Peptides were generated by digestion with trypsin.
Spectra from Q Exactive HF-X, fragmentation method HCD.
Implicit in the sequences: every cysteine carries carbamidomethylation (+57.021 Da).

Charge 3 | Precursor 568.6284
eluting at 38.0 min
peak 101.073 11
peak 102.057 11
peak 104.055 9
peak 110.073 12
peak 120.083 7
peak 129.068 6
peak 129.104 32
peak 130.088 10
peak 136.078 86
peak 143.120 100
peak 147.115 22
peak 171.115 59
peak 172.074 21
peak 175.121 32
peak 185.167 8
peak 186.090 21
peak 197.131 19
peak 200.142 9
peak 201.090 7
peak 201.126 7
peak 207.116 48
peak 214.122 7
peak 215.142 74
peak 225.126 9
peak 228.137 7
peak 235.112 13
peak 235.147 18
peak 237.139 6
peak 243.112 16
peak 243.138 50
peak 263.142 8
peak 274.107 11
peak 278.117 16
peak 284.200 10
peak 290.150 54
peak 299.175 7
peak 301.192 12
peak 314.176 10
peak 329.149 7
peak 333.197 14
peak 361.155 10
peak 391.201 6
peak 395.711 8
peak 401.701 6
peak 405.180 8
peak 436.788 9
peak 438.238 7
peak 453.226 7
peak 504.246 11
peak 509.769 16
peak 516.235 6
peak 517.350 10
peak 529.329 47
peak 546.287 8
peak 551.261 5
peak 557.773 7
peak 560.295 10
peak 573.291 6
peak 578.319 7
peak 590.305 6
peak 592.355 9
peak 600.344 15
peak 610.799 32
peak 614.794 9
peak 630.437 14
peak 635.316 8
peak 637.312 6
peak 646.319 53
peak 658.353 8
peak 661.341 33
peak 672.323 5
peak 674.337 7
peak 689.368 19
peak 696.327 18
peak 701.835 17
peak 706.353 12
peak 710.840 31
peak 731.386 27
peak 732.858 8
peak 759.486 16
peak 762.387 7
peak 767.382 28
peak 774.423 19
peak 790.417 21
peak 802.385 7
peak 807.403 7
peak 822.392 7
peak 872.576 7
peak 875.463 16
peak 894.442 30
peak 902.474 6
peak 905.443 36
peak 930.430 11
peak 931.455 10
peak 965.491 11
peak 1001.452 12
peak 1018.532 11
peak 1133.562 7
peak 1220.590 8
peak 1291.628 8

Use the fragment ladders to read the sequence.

A neutral mass of 1702.863 Da follows from the precursor at m/z 568.6284 with charge 3+.

y series read C-terminus first; origin at water plus a proton (19.018):
y1 175.121: +156.103 = R
y2 290.150: +115.029 = D
y3 405.180: +115.030 = D
y4 504.246: +99.066 = V
y6 689.368: +185.122 = possibly G + K (order not shown)
y7 790.417: +101.049 = T
y8 905.443: +115.026 = D
y9 1018.532: +113.089 = L/I
y10 1133.562: +115.030 = D
y11 1220.590: +87.028 = S
y12 1291.628: +71.038 = A
The last y ion falls 412.24 short of MH+, which corresponds to a gap (residues unknown)

Series: b; read from: N-terminus; start: a proton (1.007):
b2 171.115: +170.108 = possibly A + V, or G + L/I (order not shown)
b3 284.200: +113.085 = L/I

The complement of y 1291.628 lies 129.05 from b 284.200: E

Partial sequence: (170.108 Da)LEASDLDT(185.122 Da)VDDR. Any L could be I.

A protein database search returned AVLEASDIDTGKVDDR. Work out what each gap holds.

170.108 = AV (calculated 170.106)
185.122 = GK (calculated 185.116)
Calculated mass 1702.837 Da; observed 1702.863 Da.

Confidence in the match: 0.99
Annotation:
- 175.121: y1
- 290.150: y2
- 405.180: y3
- 504.246: y4
- 689.368: y6
- 790.417: y7
- 395.711: y7^2
- 905.443: y8
- 453.226: y8^2
- 1018.532: y9
- 509.769: y9^2
- 1133.562: y10
- 1220.590: y11
- 610.799: y11^2
- 1291.628: y12
- 646.319: y12^2
- 710.840: y13^2
- 767.382: y14^2
- 171.115: b2
- 284.200: b3
- 637.312: y12-H2O^2
- 701.835: y13-H2O^2
- 143.120: a2
- 274.107: ASD internal
- 314.176: LEA internal
- 102.057: immonium E
Probably co-isolated: ELSTAEMVEK, 2+, precursor 568.79. Ions: y1 147.115, b2 243.138, y5 635.316, y6 706.353, y7 807.403, y8 894.442